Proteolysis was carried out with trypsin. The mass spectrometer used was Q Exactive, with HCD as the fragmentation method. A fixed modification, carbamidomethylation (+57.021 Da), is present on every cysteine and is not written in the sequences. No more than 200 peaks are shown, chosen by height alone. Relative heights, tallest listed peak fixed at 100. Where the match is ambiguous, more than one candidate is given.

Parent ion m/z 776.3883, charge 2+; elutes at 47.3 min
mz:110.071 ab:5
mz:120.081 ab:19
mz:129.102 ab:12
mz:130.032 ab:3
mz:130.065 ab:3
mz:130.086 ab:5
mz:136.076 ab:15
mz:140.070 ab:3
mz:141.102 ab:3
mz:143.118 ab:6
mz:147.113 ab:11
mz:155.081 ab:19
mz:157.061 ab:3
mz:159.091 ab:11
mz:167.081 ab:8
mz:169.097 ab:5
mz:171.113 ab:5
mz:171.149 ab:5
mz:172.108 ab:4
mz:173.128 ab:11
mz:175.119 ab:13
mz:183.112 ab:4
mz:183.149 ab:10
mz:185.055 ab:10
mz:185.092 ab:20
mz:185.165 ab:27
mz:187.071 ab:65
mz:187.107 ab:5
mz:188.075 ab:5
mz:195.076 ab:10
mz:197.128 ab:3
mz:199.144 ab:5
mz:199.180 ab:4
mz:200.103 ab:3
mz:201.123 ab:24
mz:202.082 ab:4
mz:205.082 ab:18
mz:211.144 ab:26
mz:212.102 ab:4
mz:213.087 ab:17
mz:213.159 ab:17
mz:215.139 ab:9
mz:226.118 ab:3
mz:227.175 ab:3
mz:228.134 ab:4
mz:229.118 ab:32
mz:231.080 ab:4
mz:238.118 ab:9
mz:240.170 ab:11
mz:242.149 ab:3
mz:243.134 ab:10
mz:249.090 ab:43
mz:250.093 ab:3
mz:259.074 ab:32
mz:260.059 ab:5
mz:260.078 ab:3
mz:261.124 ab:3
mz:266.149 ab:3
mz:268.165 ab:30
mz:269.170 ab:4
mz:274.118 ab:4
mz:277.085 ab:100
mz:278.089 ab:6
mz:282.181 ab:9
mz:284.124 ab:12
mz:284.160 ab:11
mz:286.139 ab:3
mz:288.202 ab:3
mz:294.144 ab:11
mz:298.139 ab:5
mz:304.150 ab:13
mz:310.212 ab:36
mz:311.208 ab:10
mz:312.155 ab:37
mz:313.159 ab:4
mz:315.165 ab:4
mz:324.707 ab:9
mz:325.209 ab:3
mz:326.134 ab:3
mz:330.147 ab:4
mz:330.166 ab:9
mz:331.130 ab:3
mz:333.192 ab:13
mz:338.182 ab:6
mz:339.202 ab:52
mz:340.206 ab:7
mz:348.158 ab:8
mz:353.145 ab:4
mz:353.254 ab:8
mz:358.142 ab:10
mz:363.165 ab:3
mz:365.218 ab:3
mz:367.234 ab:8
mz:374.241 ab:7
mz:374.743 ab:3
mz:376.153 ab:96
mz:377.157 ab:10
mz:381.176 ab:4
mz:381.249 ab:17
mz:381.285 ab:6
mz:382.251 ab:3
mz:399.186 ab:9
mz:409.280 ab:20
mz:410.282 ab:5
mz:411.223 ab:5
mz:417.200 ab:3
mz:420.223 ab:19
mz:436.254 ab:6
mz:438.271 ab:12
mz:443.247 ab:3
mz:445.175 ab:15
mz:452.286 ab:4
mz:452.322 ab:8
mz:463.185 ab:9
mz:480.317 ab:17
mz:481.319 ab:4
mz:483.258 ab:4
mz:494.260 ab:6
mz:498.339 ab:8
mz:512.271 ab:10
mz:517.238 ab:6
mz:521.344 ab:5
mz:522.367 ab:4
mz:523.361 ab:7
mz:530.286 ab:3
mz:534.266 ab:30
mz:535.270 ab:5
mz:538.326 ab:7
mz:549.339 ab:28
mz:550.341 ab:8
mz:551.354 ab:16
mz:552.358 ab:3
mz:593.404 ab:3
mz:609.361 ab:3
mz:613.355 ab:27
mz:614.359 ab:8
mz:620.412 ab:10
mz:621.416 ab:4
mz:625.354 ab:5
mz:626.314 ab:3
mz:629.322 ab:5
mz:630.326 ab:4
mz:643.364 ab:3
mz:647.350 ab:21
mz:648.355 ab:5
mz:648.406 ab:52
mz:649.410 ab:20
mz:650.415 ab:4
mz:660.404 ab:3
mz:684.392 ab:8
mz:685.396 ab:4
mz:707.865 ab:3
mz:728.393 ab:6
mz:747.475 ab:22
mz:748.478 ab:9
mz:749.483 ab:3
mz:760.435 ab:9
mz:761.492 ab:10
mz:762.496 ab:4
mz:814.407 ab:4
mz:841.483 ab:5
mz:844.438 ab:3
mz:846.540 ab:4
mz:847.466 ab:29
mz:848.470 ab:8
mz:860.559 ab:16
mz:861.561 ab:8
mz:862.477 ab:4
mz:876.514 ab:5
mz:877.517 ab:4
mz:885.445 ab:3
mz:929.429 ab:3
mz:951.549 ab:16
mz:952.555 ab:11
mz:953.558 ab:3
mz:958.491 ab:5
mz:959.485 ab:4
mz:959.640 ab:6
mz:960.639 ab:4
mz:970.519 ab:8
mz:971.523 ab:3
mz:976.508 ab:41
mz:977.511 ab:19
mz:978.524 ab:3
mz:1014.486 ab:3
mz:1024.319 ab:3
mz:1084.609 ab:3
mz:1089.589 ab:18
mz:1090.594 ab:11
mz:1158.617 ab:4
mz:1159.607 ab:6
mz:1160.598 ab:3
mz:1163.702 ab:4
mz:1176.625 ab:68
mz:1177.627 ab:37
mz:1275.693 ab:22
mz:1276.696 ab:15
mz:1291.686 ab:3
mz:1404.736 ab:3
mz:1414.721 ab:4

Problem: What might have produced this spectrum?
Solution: M(ox)EVSIESLLNSWK, 99%

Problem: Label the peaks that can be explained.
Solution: b2 (277.085); b3 (376.153); y10 (1176.625); a2 (249.090); y8 (976.508); b3-64 (312.155); y10 isotope (1177.627); b2-18 (259.074); y4 (534.266); y7 (847.466); y11 (1275.693); y5 (647.350); y8 isotope (977.511); y3 (420.223); y9 (1089.589); b2-64 (213.087); y11 isotope (1276.696); b4-18 (445.175); y2 (333.192); y1-18 (129.102); immonium W (159.091); y9 isotope (1090.594); y1 (147.113); b3 isotope (377.157); b3-18 (358.142); b5-64 (512.271); b4 (463.185); y6 (760.435); b4-64 (399.186); SIE internal (330.166); y7 isotope (848.470); a3 (348.158); y4-17 (517.238); y10-17 (1159.607); b2 isotope (278.089); y1-17 (130.086); y4 isotope (535.270); y8-18 (958.491); y5 isotope (648.355); LNS internal (315.165); y10-18 (1158.617); b3-64 isotope (313.159); SIES internal (417.200); y12 (1404.736); IESL internal (443.247); a2 isotope (250.093); b2-18 isotope (260.078)

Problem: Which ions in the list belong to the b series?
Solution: b2, b3 and b4.

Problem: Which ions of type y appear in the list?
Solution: y1, y2, y3, y4, y5, y6, y7, y8, y9, y10, y11 and y12.

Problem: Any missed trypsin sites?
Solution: None present.

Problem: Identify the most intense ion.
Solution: m/z 277.085 corresponds to b2, i.e. the first 2 residues (ME), charge 1+.